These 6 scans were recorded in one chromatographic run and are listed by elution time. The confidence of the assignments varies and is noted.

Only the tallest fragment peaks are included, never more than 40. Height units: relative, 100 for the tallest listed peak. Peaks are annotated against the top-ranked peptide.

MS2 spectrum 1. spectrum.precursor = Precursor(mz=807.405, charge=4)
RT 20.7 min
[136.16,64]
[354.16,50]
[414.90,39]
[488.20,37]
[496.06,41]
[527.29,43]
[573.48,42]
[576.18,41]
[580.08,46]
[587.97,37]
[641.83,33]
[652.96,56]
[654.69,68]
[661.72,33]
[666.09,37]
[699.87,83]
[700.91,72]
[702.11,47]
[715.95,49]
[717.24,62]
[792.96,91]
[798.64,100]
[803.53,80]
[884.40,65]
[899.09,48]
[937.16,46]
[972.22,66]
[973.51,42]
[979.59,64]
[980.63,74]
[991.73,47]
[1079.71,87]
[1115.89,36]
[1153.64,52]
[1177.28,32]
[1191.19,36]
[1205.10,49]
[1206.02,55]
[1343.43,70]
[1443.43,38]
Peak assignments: no ion series assigned
Shortlist: unidentified
Precursor neutral mass: 3225.591 Da

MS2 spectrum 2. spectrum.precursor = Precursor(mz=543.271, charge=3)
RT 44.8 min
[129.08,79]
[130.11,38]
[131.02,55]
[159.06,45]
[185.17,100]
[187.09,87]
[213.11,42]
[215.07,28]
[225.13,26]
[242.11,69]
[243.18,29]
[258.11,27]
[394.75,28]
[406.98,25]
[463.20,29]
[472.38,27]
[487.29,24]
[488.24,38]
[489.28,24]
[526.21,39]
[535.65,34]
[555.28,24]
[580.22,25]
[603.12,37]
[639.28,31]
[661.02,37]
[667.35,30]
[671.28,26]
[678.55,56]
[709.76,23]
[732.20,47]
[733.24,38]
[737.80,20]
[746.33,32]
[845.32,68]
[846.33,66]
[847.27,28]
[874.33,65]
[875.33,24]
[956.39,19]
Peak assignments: no ion series assigned
Shortlist: unassigned
Precursor neutral mass: 1626.791 Da

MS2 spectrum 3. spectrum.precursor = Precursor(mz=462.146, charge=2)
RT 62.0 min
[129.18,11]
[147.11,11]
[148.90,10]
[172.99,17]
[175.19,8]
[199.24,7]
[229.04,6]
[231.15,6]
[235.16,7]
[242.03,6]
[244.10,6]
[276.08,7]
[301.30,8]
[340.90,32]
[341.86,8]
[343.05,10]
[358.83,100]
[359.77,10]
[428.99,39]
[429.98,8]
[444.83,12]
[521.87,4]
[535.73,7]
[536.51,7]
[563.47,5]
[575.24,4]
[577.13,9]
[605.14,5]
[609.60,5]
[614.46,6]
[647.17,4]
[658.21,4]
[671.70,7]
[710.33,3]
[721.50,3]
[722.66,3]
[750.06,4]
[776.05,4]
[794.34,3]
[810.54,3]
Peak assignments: no ion series assigned
Shortlist: unassigned
Precursor neutral mass: 922.277 Da

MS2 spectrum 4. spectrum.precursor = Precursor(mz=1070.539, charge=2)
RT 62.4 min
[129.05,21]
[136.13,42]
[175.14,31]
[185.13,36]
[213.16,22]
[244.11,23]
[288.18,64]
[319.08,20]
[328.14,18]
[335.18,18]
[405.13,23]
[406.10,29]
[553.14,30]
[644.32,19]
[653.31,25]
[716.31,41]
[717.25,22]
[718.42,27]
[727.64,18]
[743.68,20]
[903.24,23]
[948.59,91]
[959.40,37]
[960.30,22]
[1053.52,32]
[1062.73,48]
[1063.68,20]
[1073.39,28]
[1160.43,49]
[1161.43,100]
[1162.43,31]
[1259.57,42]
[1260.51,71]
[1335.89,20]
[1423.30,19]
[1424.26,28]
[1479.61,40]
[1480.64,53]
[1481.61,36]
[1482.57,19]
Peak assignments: no ion series assigned
Shortlist: unassigned
Precursor neutral mass: 2139.063 Da

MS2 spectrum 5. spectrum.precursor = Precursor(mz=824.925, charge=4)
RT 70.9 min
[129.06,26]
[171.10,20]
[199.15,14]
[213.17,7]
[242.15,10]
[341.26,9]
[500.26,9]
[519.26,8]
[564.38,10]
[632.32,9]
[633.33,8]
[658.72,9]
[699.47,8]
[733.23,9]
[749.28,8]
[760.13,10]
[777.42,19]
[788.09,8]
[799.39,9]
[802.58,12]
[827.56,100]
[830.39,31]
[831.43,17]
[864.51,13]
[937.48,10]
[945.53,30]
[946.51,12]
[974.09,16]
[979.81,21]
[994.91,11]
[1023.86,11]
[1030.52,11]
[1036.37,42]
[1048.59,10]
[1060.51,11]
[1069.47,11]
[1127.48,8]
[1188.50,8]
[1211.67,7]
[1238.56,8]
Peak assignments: no ion series assigned
Shortlist: none found
Precursor neutral mass: 3295.671 Da

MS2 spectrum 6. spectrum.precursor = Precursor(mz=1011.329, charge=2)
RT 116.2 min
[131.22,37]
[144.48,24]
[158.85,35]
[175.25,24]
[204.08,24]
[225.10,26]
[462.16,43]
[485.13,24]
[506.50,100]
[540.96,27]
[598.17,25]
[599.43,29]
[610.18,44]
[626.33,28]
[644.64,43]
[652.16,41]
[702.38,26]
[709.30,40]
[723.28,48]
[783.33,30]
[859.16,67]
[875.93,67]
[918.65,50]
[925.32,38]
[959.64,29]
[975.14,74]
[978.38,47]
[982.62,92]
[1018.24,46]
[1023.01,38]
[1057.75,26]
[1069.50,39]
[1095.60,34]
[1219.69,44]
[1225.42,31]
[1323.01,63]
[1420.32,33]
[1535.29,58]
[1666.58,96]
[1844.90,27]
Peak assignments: no ion series assigned
Shortlist: unknown
Precursor neutral mass: 2020.643 Da

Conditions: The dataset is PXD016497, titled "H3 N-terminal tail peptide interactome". Species: Xenopus laevis. Streptavidin beads carrying biotinylated H3.3 tail peptides incubated with interphase or mitotic egg extracts, washed, on-bead trypsin/LysC digestion, C18 StageTip desalting; RSLCnano nanoLC coupled to an Orbitrap Fusion Tribrid; Sequest HF search (Proteome Discoverer). Cleavage enzyme: trypsin. The experiment used HCD for fragmentation. Low-resolution MS/MS; allow 0.5 m/z on fragment masses.